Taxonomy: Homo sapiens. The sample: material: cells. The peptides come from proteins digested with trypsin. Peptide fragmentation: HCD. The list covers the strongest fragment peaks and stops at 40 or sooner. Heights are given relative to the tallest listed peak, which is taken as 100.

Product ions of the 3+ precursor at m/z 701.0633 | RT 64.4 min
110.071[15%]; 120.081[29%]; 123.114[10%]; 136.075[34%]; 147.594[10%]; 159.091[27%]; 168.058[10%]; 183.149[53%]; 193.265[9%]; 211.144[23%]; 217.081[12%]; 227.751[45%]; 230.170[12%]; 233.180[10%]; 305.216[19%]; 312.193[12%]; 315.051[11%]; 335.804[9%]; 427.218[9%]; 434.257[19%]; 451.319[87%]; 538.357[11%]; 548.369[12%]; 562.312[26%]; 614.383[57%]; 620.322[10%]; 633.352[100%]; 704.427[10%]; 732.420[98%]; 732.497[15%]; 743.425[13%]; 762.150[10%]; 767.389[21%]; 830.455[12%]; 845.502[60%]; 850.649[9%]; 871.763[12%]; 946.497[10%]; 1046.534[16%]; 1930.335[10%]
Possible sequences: {"[+304.2071]-EQAVIPLTDSEYK[+304.2071]": "confident"}
Mods: a TMTpro tag on the N-terminus and a TMTpro tag on K13
Monoisotopic mass: 2100.1600 Da
Precursor error: +3.8 ppm
Cleavages seen: 10 of 12
Protein's organism: Homo sapiens
Measured neutral mass: 2100.168 Da
Residues the ladder does not order: P6-L7, T8-D9
Marked peaks: 136.075 [Imm-Y]; 183.149 [internal IP-CO]; 211.144 [internal IP]; 217.081 [internal TD]; 305.216 [cleaved tag]; 312.193 [internal PLT]; 427.218 [internal PLTD]; 434.257 [b1]; 451.319 [y1]; 562.312 [b2]; 614.383 [y2]; 620.322 [y8-NH3++]; 633.352 [b3]; 704.427 [a4]; 732.420 [b4]; 743.425 [y3]; 830.455 [y4]; 845.502 [b5]; 1046.534 [y6]